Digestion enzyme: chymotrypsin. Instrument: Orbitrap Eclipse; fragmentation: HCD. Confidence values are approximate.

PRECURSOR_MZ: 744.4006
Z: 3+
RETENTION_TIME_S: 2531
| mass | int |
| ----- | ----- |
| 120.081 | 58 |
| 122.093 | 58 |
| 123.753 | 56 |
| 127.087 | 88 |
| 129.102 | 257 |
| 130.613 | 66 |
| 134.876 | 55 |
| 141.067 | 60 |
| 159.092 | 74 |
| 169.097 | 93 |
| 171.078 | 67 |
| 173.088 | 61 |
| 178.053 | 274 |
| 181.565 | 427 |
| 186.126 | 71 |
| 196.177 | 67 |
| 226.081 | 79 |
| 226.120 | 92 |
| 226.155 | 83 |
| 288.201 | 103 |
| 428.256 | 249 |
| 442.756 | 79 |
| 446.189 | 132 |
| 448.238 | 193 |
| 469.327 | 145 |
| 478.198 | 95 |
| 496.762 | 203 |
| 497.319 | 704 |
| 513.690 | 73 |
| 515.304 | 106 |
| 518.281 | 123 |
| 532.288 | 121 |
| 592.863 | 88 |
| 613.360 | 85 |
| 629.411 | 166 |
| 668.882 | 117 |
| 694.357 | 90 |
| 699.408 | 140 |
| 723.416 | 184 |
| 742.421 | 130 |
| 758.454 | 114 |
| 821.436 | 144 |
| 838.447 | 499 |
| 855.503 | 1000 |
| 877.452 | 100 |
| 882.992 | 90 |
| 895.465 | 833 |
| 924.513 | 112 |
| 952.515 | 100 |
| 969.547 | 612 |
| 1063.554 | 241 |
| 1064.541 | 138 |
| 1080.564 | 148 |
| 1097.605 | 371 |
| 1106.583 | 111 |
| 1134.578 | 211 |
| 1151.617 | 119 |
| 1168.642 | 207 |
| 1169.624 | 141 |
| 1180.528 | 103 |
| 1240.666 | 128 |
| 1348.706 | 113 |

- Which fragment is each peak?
  288.20 [y2], 629.41 [y5], 758.45 [y6], 855.50 [y7], 428.26 [y7^2+], 969.55 [y8], 1097.61 [y9], 1168.64 [y10], 497.32 [b4], 723.42 [b6], 838.45 [b7], 895.47 [b8], 448.24 [b8^2+], 496.76 [b9^2+], 1063.55 [b10], 1134.58 [b11], 952.52 [y8-17], 1151.62 [y10-17], 877.45 [b8-18], 469.33 [a4], 169.10 [int PA], 226.12 [int GPA]

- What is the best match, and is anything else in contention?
  QRVIPEDGPAAQNPENVKRL [near certain]

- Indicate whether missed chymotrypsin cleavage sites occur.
  None present.

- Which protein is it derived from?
  2-oxoglutarate dehydrogenase complex component E1 (OGDH, Q02218), residues 882 to 901.

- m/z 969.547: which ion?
  The peak at m/z 969.547 is assigned to y8, which represents the last 8 residues (NPENVKRL), charge 1+.

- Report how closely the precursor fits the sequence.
  The calculated m/z is 744.4012, so the error is -0.8 ppm.